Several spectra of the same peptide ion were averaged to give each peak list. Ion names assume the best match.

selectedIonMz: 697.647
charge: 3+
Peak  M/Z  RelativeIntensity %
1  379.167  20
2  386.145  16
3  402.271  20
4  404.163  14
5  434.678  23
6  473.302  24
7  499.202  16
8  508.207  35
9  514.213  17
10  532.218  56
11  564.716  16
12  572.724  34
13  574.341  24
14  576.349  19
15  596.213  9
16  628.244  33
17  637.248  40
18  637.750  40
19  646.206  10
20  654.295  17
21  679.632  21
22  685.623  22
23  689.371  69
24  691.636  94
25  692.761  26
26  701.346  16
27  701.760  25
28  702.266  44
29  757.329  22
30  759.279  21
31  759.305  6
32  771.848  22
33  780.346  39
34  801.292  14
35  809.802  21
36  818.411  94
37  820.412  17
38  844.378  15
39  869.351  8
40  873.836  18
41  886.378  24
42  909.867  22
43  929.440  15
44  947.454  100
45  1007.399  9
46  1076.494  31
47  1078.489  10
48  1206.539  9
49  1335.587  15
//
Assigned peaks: 402.271 (y4), 473.302 (y5 +A), 574.341 (y6 +T), 689.371 (y7 +D), 818.411 (y8 +E), 947.454 (y9 +E), 1076.494 (y10 +E), 780.346 (y14++), 844.378 (y15++ +Q), 404.163 (b3 +EHH), 532.218 (b4 +Q), 757.329 (b6 +PQ), 379.167 (b6++), 886.378 (b7 +E), 508.207 (b8++ +E), 572.724 (b9++ +E), 637.248 (b10++ +E), 701.760 (b11++ +E), 759.279 (b12++ +D), 809.802 (b13++ +T), 873.836 (b15++ +AG), 929.440 (y9-H2O), 386.145 (b3-H2O), 514.213 (b4-H2O), 869.351 (b7-NH3), 434.678 (b7-H2O++), 499.202 (b8-H2O++), 628.244 (b10-H2O++), 692.761 (b11-H2O++), 801.292 (b13-NH3++), 691.636 (precursor-H2O+++), 637.750 (b10++ 13C)
Candidate peptides:
- EHHQPQEEEEEDTAGVVK, probability 0.99
Modifications: none | Monoisotopic mass: 2089.9189 Da | Cleavages seen: 12 of 17 | Order taken from the database: E1-H3, P5-Q6, V16-K18

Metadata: Derived from Zea mays. The data were collected using CID fragmentation.